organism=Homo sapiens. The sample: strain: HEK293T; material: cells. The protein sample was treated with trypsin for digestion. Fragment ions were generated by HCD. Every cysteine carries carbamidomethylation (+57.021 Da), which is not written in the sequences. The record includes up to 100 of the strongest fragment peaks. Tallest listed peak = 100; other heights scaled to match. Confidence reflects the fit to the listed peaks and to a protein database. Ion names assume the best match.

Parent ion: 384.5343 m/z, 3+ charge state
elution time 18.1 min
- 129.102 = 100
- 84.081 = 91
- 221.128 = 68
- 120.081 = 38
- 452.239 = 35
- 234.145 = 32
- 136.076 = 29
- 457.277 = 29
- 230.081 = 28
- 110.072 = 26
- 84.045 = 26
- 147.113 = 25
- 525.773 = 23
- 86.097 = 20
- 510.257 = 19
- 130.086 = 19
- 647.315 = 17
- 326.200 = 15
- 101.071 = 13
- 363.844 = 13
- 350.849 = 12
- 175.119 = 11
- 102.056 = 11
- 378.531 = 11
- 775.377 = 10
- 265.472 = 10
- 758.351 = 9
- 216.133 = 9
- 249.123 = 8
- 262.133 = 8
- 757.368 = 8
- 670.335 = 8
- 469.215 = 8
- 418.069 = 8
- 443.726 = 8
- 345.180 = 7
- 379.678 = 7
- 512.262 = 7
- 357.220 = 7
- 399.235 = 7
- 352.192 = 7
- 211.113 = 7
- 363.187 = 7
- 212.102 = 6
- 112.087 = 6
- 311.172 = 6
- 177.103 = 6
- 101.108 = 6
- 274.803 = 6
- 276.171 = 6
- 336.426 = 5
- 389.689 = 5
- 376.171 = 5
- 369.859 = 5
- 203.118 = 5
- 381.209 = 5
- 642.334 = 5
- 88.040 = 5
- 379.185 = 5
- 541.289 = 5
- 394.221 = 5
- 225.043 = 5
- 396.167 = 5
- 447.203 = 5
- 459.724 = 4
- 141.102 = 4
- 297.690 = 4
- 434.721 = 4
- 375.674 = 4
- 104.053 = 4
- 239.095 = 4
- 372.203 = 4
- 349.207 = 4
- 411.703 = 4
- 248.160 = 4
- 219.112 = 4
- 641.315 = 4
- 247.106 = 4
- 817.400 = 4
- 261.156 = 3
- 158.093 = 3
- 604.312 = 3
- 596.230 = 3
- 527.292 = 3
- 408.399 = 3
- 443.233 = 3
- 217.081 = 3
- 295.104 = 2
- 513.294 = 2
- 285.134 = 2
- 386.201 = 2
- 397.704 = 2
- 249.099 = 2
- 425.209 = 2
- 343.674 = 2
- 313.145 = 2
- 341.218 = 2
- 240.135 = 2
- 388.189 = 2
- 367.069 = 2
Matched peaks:
  147.113 y(1)
  234.145 y(2)
  363.187 y(3)
  510.257 y(4)
  647.315 y(5)
  775.377 y(6)
  388.189 y(6)++
  452.239 y(7)++
  525.773 y(8)++
  350.849 y(8)+++
  249.123 b(2)
  642.334 b(5)
  459.724 b(7)++
  129.102 y(1)-H2O
  130.086 y(1)-NH3
  216.133 y(2)-H2O
  345.180 y(3)-H2O
  757.368 y(6)-H2O
  758.351 y(6)-NH3
  379.185 y(6)-H2O++
  379.678 y(6)-NH3++
  443.233 y(7)-H2O++
  443.726 y(7)-NH3++
  386.201 b(6)-H2O++
  221.128 a(2)
  378.531 p-H2O+++
  394.221 int(KQH)
  541.289 int(FKQH)
  84.045 immonium E-H2O
  84.081 immonium K-NH3
  101.071 immonium Q
  101.108 immonium K
  102.056 immonium E
  110.072 immonium H
  120.081 immonium F
Best hit: TFKQHFESK
Posterior probability: 99%
Mods: none | Mass error: +3.4 ppm | Species: Homo sapiens | Order taken from the database: none